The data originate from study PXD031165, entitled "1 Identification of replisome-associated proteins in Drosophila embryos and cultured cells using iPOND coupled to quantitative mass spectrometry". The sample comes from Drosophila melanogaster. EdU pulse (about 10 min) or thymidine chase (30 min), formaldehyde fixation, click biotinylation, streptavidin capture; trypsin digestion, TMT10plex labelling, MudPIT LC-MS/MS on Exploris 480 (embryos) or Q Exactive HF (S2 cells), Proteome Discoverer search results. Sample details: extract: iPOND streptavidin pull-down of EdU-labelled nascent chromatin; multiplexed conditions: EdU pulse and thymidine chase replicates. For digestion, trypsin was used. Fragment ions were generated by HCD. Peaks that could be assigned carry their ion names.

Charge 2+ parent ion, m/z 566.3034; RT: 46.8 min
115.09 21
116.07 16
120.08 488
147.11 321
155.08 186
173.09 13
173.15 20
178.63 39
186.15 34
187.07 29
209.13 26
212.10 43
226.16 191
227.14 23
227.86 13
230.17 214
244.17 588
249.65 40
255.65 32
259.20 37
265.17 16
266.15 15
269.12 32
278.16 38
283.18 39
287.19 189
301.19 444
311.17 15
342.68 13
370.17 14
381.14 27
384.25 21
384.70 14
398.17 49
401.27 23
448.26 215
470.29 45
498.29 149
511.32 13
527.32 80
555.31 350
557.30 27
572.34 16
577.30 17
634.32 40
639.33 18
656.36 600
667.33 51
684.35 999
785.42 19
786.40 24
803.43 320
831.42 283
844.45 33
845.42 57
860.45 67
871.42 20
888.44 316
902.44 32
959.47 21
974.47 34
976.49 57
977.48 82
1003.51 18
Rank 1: no reliable match
Observed mass: 1130.592 Da